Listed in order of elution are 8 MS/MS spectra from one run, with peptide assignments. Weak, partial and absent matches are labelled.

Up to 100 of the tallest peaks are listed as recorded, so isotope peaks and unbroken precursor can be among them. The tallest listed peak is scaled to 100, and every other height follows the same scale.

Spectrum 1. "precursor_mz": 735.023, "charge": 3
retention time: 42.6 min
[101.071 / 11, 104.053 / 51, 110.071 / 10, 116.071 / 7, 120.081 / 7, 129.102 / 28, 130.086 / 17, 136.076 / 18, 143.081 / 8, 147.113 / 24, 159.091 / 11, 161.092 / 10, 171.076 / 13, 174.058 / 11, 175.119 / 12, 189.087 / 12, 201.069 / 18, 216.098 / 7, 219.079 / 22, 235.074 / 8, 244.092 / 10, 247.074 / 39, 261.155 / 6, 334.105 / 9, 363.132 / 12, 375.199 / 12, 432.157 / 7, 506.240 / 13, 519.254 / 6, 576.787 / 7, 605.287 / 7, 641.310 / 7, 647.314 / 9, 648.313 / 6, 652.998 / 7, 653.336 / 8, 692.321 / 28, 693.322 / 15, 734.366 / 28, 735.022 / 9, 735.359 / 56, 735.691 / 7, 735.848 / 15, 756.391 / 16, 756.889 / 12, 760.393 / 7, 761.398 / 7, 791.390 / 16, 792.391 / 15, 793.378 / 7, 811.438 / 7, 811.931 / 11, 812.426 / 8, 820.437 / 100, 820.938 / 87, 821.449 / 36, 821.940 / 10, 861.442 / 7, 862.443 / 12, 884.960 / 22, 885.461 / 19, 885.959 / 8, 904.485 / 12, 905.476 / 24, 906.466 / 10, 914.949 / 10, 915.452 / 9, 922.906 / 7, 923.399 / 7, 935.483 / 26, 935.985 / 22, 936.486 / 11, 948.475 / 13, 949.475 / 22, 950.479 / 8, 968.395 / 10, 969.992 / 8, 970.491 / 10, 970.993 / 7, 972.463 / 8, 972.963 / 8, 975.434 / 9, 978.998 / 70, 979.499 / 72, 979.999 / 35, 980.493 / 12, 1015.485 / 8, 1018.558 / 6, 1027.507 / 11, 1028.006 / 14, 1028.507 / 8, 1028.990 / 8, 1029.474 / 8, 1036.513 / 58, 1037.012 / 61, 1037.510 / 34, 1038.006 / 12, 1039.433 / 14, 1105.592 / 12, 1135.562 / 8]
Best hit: MDSTEPAYSEK(me3)RYDEIVK, 0.85
Peak assignments:
| m/z | ion |
|---|---|
| 104.05 | immonium M |
| 129.10 | y1-H2O |
| 130.09 | y1-NH3 |
| 136.08 | immonium Y |
| 147.11 | y1 |
| 161.09 | internal-ST-CO |
| 171.08 | internal-ST-H2O |
| 189.09 | internal-ST |
| 219.08 | a2 |
| 247.07 | b2 |
| 334.11 | b3 |
| 653.00 | y16 3+ |
| 653.34 | y16 3+ isotope |
| 735.02 | parent 3+ |
| 811.44 | y13-H2O 2+ |
| 811.93 | y13-NH3 2+ |
| 812.43 | y13-NH3 2+ isotope |
| 820.44 | y13 2+ |
| 820.94 | y13 2+ isotope |
| 884.96 | y14 2+ |
| 885.46 | y14 2+ isotope |
| 885.96 | y14 2+ 2nd isotope |
| 904.49 | y7-H2O |
| 905.48 | y7-NH3 |
| 922.91 | b15 2+ |
| 935.48 | y15 2+ |
| 935.99 | y15 2+ isotope |
| 936.49 | y15 2+ 2nd isotope |
| 969.99 | y16-H2O 2+ |
| 970.49 | y16-H2O 2+ isotope |
| 970.99 | y16-H2O 2+ 2nd isotope |
| 979.00 | y16 2+ |
| 979.50 | y16 2+ isotope |
| 980.00 | y16 2+ 2nd isotope |
| 980.49 | y16 2+ 3rd isotope |
| 1027.51 | y17-H2O 2+ |
| 1028.01 | y17-H2O 2+ isotope |
| 1028.51 | y17-H2O 2+ 2nd isotope |
| 1036.51 | y17 2+ |
| 1037.01 | y17 2+ isotope |
| 1037.51 | y17 2+ 2nd isotope |
| 1038.01 | y17 2+ 3rd isotope |

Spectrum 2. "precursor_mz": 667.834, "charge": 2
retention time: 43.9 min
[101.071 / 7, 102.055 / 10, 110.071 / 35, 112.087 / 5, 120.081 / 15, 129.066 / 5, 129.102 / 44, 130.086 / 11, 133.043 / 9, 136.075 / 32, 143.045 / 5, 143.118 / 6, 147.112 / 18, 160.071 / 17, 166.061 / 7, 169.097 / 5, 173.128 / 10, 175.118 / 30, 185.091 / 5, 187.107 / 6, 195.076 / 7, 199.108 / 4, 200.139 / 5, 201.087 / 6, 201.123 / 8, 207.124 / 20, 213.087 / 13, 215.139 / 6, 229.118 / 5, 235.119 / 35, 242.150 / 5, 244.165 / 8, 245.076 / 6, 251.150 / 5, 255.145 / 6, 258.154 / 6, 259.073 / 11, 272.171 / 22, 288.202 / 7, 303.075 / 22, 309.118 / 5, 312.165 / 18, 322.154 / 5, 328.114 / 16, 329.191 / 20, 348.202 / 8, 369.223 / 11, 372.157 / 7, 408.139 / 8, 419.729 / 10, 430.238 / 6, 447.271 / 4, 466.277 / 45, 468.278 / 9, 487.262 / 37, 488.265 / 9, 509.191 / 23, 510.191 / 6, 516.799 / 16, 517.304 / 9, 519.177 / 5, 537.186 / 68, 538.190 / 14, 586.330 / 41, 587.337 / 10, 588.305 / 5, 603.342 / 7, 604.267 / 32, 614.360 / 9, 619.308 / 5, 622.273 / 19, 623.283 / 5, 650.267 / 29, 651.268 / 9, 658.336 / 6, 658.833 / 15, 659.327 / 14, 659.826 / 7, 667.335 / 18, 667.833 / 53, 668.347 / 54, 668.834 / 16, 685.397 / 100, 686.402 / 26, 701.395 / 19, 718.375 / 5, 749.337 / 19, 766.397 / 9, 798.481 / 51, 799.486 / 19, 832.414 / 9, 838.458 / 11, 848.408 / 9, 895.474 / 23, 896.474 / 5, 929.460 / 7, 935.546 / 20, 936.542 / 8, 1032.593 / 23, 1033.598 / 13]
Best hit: (fo)-NC(cam)PHIVVGTPGR, 0.85
Peak assignments:
| m/z | ion |
|---|---|
| 110.07 | immonium H |
| 112.09 | immonium R-NH3 |
| 133.04 | immonium C(cam) |
| 143.05 | b1 |
| 175.12 | y1 |
| 199.11 | internal-TP |
| 207.12 | internal-PH-CO |
| 235.12 | internal-PH |
| 251.15 | internal-HI |
| 303.08 | b2 |
| 312.17 | y3-NH3 |
| 329.19 | y3 |
| 348.20 | internal-PHI |
| 430.24 | y4 |
| 447.27 | internal-PHIV |
| 468.28 | y9 2+ |
| 487.26 | y5 |
| 488.27 | y5 isotope |
| 509.19 | a4 |
| 510.19 | a4 isotope |
| 516.80 | y10 2+ |
| 517.30 | y10 2+ isotope |
| 519.18 | b4-H2O |
| 537.19 | b4 |
| 538.19 | b4 isotope |
| 586.33 | y6 |
| 587.34 | y6 isotope |
| 588.31 | y11-NH3 2+ |
| 622.27 | a5 |
| 650.27 | b5 |
| 651.27 | b5 isotope |
| 658.83 | parent-H2O 2+ |
| 667.83 | parent 2+ |
| 685.40 | y7 |
| 686.40 | y7 isotope |
| 749.34 | b6 |
| 798.48 | y8 |
| 799.49 | y8 isotope |
| 848.41 | b7 |
| 935.55 | y9 |
| 936.54 | y9 isotope |
| 1032.59 | y10 |
| 1033.60 | y10 isotope |

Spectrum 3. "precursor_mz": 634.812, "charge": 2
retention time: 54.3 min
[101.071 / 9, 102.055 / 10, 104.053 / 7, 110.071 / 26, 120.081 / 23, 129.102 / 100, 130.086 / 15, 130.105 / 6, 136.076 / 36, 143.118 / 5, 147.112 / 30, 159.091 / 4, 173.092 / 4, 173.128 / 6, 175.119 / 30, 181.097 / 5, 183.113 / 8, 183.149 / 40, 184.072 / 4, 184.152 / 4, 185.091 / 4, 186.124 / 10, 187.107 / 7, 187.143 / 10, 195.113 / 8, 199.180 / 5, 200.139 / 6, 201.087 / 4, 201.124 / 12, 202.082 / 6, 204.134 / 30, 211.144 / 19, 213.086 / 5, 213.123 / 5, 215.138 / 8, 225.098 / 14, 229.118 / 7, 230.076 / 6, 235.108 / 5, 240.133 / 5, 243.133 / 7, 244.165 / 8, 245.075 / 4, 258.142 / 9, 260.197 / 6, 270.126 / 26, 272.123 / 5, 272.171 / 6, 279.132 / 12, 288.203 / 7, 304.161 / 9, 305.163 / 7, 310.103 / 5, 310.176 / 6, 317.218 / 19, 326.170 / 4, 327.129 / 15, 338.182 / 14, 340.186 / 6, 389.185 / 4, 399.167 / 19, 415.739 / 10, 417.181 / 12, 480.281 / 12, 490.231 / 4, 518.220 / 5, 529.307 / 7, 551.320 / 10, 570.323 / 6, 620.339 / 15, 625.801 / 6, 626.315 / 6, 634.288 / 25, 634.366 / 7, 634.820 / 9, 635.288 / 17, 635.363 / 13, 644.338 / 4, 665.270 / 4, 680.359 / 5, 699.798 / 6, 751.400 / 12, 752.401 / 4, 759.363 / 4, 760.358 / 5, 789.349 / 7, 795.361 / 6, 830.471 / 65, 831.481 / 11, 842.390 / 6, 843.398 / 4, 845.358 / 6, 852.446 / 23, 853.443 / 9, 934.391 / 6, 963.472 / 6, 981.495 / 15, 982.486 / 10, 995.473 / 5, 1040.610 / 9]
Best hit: (fo)-MKETAEAYLGK, 0.90
Peak assignments:
| m/z | ion |
|---|---|
| 102.06 | immonium E |
| 104.05 | immonium M |
| 129.10 | y1-H2O |
| 130.09 | y1-NH3 |
| 130.11 | y1-H2O isotope |
| 136.08 | immonium Y |
| 147.11 | y1 |
| 186.12 | y2-H2O |
| 187.11 | y2-NH3 |
| 204.13 | y2 |
| 270.13 | b2-H2O |
| 272.12 | internal-AEA |
| 317.22 | y3 |
| 389.19 | a3 |
| 399.17 | b3-H2O |
| 417.18 | b3 |
| 480.28 | y4 |
| 490.23 | a4 |
| 518.22 | b4 |
| 551.32 | y5 |
| 625.80 | parent-H2O 2+ |
| 680.36 | y6 |
| 751.40 | y7 |
| 752.40 | y7 isotope |
| 789.35 | b7 |
| 852.45 | y8 |
| 853.44 | y8 isotope |
| 934.39 | b8-H2O |
| 963.47 | y9-H2O |
| 981.50 | y9 |

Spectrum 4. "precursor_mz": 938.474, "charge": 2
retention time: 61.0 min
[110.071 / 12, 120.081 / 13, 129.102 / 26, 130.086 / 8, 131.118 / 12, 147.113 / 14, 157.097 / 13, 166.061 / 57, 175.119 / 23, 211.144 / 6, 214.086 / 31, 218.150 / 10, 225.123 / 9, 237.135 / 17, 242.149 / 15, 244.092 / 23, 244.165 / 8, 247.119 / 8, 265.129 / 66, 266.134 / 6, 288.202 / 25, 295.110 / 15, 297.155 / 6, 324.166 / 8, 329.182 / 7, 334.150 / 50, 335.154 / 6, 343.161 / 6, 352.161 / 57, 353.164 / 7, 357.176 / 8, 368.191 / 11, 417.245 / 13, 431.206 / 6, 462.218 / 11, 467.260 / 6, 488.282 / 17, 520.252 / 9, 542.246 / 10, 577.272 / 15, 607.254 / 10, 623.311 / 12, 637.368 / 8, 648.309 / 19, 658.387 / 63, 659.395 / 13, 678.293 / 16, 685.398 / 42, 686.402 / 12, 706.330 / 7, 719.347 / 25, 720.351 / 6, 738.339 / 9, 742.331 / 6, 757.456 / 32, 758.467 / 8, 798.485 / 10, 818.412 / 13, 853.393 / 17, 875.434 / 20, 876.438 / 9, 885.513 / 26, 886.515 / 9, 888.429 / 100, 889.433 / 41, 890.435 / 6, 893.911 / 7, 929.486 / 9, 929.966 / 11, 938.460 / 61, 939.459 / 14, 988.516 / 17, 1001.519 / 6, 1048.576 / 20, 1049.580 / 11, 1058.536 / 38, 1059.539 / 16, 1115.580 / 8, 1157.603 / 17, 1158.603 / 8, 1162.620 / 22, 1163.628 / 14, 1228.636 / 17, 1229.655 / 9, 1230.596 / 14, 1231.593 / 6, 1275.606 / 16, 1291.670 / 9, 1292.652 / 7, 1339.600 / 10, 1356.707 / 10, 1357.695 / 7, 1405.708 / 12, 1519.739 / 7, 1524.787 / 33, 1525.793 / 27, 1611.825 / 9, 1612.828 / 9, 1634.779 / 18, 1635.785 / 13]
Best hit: (fo)-HVSPAGAAVGIPLSEDEAK, 0.90
Peak assignments:
| m/z | ion |
|---|---|
| 110.07 | immonium H |
| 129.10 | y1-H2O |
| 130.09 | y1-NH3 |
| 147.11 | y1 |
| 157.10 | internal-VG |
| 166.06 | b1 |
| 211.14 | internal-IP |
| 218.15 | y2 |
| 237.14 | a2 |
| 242.15 | internal-AAV |
| 247.12 | b2-H2O |
| 265.13 | b2 |
| 266.13 | b2 isotope |
| 297.16 | internal-PAGA |
| 324.17 | a3 |
| 329.18 | y3-H2O |
| 334.15 | b3-H2O |
| 335.15 | b3-H2O isotope |
| 352.16 | b3 |
| 353.16 | b3 isotope |
| 368.19 | internal-PAGAA |
| 431.21 | b4-H2O |
| 462.22 | y4 |
| 467.26 | internal-PAGAAV |
| 520.25 | b5 |
| 542.25 | internal-PLSED |
| 577.27 | b6 |
| 648.31 | b7 |
| 678.29 | y6 |
| 719.35 | b8 |
| 720.35 | b8 isotope |
| 818.41 | b9 |
| 875.43 | b10 |
| 876.44 | b10 isotope |
| 888.43 | y8 |
| 889.43 | y8 isotope |
| 890.44 | y8 2nd isotope |
| 929.97 | parent-NH3 2+ |
| 988.52 | b11 |
| 1001.52 | y9 |
| 1058.54 | y10 |
| 1059.54 | y10 isotope |
| 1157.60 | y11 |
| 1158.60 | y11 isotope |
| 1228.64 | y12 |
| 1356.71 | y14 |
| 1524.79 | y16 |
| 1525.79 | y16 isotope |
| 1611.83 | y17 |
| 1612.83 | y17 isotope |

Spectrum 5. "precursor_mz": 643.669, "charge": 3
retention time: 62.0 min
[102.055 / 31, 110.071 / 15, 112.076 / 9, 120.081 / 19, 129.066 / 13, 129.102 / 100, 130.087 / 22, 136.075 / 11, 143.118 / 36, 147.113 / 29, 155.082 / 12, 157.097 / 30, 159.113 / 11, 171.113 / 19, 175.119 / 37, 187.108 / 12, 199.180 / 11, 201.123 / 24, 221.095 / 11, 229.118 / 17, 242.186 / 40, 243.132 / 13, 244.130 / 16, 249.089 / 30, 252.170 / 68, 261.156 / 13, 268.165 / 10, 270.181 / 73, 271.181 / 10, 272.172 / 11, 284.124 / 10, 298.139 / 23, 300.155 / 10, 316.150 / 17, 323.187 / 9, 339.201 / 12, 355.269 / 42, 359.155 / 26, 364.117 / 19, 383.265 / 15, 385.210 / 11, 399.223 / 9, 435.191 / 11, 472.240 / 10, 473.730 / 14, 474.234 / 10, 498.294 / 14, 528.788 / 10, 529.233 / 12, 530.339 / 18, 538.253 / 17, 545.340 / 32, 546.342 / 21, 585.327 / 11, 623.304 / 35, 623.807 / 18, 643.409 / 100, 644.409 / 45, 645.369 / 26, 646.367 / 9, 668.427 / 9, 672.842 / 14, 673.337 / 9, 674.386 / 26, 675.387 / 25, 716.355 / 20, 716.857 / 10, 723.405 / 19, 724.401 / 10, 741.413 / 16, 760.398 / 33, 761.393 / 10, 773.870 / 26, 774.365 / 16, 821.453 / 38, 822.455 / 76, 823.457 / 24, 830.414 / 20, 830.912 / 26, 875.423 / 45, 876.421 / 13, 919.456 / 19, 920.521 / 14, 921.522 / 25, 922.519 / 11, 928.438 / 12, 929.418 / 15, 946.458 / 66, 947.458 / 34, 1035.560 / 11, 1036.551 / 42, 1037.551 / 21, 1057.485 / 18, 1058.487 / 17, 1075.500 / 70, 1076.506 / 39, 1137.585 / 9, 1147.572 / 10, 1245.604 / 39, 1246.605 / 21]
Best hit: (fo)-KILDSVGIEADDDRLNK, 0.90
Peak assignments:
| m/z | ion |
|---|---|
| 102.06 | immonium E |
| 129.10 | a1 |
| 130.09 | y1-NH3 |
| 143.12 | internal-GI-CO |
| 147.11 | y1 |
| 157.10 | b1 |
| 159.11 | internal-SV-CO |
| 171.11 | internal-GI |
| 187.11 | internal-SV |
| 201.12 | internal-LD-CO |
| 229.12 | internal-LD |
| 242.19 | a2 |
| 243.13 | internal-IE |
| 244.13 | y2-NH3 |
| 252.17 | b2-H2O |
| 261.16 | y2 |
| 270.18 | b2 |
| 271.18 | b2 isotope |
| 298.14 | internal-LDS-H2O |
| 300.16 | internal-GIE |
| 316.15 | internal-LDS |
| 323.19 | y5 2+ |
| 355.27 | a3 |
| 359.16 | internal-DSVG |
| 383.27 | b3 |
| 399.22 | internal-VGIE |
| 473.73 | y8 2+ |
| 474.23 | y8 2+ isotope |
| 498.29 | b4 |
| 530.34 | y4 |
| 538.25 | y9 2+ |
| 585.33 | b5 |
| 623.30 | y11 2+ |
| 623.81 | y11 2+ isotope |
| 645.37 | y5 |
| 646.37 | y5 isotope |
| 672.84 | y12 2+ |
| 716.36 | y13 2+ |
| 716.86 | y13 2+ isotope |
| 723.41 | b7-H2O |
| 741.41 | b7 |
| 760.40 | y6 |
| 773.87 | y14 2+ |
| 774.37 | y14 2+ isotope |
| 830.41 | y15 2+ |
| 830.91 | y15 2+ isotope |
| 875.42 | y7 |
| 876.42 | y7 isotope |
| 928.44 | y8-H2O |
| 946.46 | y8 |
| 947.46 | y8 isotope |
| 1057.49 | y9-H2O |
| 1058.49 | y9-H2O isotope |
| 1075.50 | y9 |
| 1076.51 | y9 isotope |
| 1245.60 | y11 |
| 1246.61 | y11 isotope |

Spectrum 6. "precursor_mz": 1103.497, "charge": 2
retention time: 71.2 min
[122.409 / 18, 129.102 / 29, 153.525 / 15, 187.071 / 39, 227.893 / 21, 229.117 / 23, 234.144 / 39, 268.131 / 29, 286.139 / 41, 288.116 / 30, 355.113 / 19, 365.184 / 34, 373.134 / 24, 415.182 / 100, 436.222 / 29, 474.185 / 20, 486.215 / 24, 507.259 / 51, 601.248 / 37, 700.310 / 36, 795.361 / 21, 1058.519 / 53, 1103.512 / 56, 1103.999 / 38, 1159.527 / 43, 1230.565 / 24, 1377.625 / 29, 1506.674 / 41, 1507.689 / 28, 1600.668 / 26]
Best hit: (fo)-VTGEADVEFATHEDAVAAMSK, 0.90
Peak assignments:
| m/z | ion |
|---|---|
| 129.10 | y1-H2O |
| 187.07 | internal-GE |
| 229.12 | b2 |
| 234.14 | y2 |
| 268.13 | b3-H2O |
| 286.14 | b3 |
| 288.12 | internal-TGE |
| 365.18 | y3 |
| 373.13 | internal-GEAD |
| 415.18 | b4 |
| 436.22 | y4 |
| 486.22 | b5 |
| 507.26 | y5 |
| 601.25 | b6 |
| 700.31 | b7 |
| 1159.53 | y11 |
| 1230.57 | y12 |
| 1377.63 | y13 |
| 1506.67 | y14 |
| 1507.69 | y14 isotope |
| 1600.67 | b15 |

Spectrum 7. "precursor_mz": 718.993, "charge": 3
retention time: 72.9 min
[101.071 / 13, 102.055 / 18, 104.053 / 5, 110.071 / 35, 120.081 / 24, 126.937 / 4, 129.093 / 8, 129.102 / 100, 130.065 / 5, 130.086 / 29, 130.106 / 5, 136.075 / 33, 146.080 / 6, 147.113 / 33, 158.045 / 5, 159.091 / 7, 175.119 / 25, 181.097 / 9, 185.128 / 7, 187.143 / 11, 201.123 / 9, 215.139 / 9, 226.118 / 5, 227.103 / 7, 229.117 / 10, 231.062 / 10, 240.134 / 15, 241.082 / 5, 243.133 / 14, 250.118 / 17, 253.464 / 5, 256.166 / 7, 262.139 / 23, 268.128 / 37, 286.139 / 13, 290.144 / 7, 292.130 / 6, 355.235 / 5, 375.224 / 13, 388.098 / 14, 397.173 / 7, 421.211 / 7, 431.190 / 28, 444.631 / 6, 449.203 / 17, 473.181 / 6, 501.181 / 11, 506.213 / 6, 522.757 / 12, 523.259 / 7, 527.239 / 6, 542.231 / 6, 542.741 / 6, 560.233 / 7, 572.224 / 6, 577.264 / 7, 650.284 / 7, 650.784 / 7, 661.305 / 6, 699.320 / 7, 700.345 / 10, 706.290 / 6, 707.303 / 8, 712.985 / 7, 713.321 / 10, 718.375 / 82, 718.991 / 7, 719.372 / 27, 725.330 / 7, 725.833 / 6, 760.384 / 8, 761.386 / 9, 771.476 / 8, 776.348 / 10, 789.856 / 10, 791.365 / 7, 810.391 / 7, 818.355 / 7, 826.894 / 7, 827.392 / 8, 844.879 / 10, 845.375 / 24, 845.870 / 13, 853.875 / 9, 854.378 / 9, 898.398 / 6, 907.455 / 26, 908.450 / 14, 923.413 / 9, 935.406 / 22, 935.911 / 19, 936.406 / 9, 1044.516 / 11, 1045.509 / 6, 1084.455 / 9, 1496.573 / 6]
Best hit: (fo)-EKYQEEFEHFQQELDK, 0.90
Peak assignments:
| m/z | ion |
|---|---|
| 101.07 | immonium Q |
| 102.06 | immonium E |
| 110.07 | immonium H |
| 120.08 | immonium F |
| 129.10 | y1-H2O |
| 130.09 | y1-NH3 |
| 130.11 | y1-H2O isotope |
| 136.08 | immonium Y |
| 147.11 | y1 |
| 158.05 | b1 |
| 201.12 | internal-LD-CO |
| 215.14 | internal-EL-CO |
| 229.12 | internal-LD |
| 243.13 | internal-EL |
| 262.14 | y2 |
| 268.13 | b2-H2O |
| 286.14 | b2 |
| 292.13 | internal-YQ |
| 375.22 | y3 |
| 421.21 | a3 |
| 431.19 | b3-H2O |
| 449.20 | b3 |
| 522.76 | y8 2+ |
| 523.26 | y8 2+ isotope |
| 560.23 | b4-NH3 |
| 577.26 | b4 |
| 712.99 | parent-H2O 3+ |
| 713.32 | parent-NH3 3+ |
| 718.99 | parent 3+ |
| 725.33 | y11 2+ |
| 725.83 | y11 2+ isotope |
| 760.38 | y6 |
| 789.86 | y12 2+ |
| 844.88 | y13-H2O 2+ |
| 845.38 | y13-NH3 2+ |
| 845.87 | y13-NH3 2+ isotope |
| 853.88 | y13 2+ |
| 854.38 | y13 2+ isotope |
| 907.46 | y7 |
| 935.41 | y14 2+ |
| 935.91 | y14 2+ isotope |
| 936.41 | y14 2+ 2nd isotope |
| 1044.52 | y8 |

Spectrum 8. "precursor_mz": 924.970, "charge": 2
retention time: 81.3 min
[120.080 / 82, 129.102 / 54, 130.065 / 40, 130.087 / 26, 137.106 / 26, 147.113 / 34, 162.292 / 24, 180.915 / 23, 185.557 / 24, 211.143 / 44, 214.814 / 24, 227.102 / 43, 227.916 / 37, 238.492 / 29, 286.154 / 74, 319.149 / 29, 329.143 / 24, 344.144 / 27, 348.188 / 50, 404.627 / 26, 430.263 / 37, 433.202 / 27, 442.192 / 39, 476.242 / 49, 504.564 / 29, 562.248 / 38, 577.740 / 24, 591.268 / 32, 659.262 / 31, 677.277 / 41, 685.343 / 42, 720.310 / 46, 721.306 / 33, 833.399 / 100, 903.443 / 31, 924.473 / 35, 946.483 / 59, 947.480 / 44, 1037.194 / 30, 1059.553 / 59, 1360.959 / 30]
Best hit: (fo)-KFEEDLLLLEDQNSK, 0.80
Peak assignments:
| m/z | ion |
|---|---|
| 120.08 | immonium F |
| 129.10 | a1 |
| 130.09 | y1-NH3 |
| 147.11 | y1 |
| 286.15 | b2-H2O |
| 348.19 | y3 |
| 433.20 | b3 |
| 476.24 | y4 |
| 562.25 | b4 |
| 591.27 | y5 |
| 659.26 | b5-H2O |
| 677.28 | b5 |
| 720.31 | y6 |
| 833.40 | y7 |
| 903.44 | b7 |
| 946.48 | y8 |
| 947.48 | y8 isotope |
| 1059.55 | y9 |

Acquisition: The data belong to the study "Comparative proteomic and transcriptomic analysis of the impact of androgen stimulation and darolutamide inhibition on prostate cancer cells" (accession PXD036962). The biological source of the sample is Homo sapiens. Sample conditions: strain: VCaP; material: prostate cancer cell line. The digesting enzyme was trypsin. Fragmentation: HCD; instrument: Q Exactive Plus.